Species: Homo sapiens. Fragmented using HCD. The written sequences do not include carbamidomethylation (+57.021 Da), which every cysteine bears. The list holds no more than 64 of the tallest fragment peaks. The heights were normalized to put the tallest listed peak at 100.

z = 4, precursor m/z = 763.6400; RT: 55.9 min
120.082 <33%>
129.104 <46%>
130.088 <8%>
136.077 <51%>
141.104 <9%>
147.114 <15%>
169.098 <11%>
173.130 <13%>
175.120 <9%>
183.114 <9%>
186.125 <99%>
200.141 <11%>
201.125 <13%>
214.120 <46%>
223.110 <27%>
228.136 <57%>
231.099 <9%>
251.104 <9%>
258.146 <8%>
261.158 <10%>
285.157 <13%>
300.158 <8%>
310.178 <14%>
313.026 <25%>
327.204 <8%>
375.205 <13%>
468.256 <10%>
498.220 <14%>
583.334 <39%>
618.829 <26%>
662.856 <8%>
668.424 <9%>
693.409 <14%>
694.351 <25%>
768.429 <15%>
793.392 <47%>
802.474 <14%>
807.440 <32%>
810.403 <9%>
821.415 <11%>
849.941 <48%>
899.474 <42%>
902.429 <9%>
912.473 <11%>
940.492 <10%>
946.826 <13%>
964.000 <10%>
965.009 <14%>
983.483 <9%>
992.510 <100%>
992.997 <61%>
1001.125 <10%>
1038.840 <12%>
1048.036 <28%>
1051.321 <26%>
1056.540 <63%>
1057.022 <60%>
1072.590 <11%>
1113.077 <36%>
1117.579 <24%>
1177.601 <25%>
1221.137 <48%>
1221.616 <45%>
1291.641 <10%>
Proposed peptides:
1. NVLGNLSEIQGEVLSFDGNRTDKNYIR, probability 0.90
Molecular formula: C131H211N39O45
Monoisotopic mass: 3050.5421 Da
Error: -3.7 ppm
Explained intensity: 56%
Bonds covered: 14 of 26
Organism: Homo sapiens
What each peak is: y(1) 175.120, y(5) 693.409, y(10) 2+ 618.829, y(13) 2+ 793.392, y(14) 2+ 849.941, y(15) 2+ 899.474, y(16) 2+ 964.000, y(17) 2+ 992.510, y(18) 2+ 1056.540, y(19) 2+ 1113.077, y(20) 2+ 1177.601, y(21) 2+ 1221.137, y(25) 3+ 946.826, b(2) 214.120, b(3) 327.204, y(18)-NH3 2+ 1048.036, b(3)-NH3 310.178, b(8)-NH3 810.403, a(2) 186.125, internal LS-CO 173.130, internal LS-H2O 183.114, internal NL-CO 200.141, internal LS 201.125, internal NL 228.136, internal LGN 285.157, Imm-F 120.082, Imm-Y 136.077